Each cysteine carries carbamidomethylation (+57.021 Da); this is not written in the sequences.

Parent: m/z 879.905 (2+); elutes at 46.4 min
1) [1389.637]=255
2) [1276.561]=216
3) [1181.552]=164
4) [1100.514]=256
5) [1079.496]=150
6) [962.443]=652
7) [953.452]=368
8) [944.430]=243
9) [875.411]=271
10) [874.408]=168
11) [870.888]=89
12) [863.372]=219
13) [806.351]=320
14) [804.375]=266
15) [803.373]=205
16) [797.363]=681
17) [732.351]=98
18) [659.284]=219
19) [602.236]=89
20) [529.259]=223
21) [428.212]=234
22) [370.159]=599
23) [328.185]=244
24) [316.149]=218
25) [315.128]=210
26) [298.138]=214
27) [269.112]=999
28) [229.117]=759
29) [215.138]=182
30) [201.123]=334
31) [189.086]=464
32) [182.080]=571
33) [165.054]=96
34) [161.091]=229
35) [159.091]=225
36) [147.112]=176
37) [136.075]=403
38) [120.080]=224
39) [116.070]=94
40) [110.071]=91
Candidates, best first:
1. VEVSEDFGVGQEITSY	almost certain
Mods: none
Formula: C77H115N17O30
Backbone bonds with an ion: 10 of 15
Precursor neutral mass: 1757.795 Da
Fragment annotation: 120.080 is Imm-F, 136.075 is Imm-Y, 161.091 is internal TS-CO, 182.080 is y1+, 189.086 is internal TS, 201.123 is a2+, 215.138 is internal IT, 229.117 is b2+, 269.112 is y2+, 298.138 is internal EVS-H2O, 315.128 is internal GQE, 316.149 is internal EVS, 328.185 is b3+, 370.159 is y3+, 428.212 is internal GQEI, 659.284 is b6+, 797.363 is y7+, 806.351 is b7+, 863.372 is b8+, 870.888 is parent-H2O++, 944.430 is b9-H2O+, 953.452 is y9+, 962.443 is b9+, 1100.514 is y10+, 1276.561 is b12+, 1389.637 is b13+

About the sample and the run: The material is from Homo sapiens. The study characterizes chondroitin sulfate linkage and heavy-chain cross-linkage region glycopeptides of the inter-alpha-trypsin inhibitor complex (bikunin) from human plasma, urine and cerebrospinal fluid. Tryptic glycopeptides were enriched by strong anion exchange with stepwise NaCl elution, partially depolymerized with chondroitinase ABC, and analyzed by LC-MS/MS under varying HCD conditions, including sodium adduct analysis and beta elimination. The sample: material: urine. Ion dissociation was performed by HCD.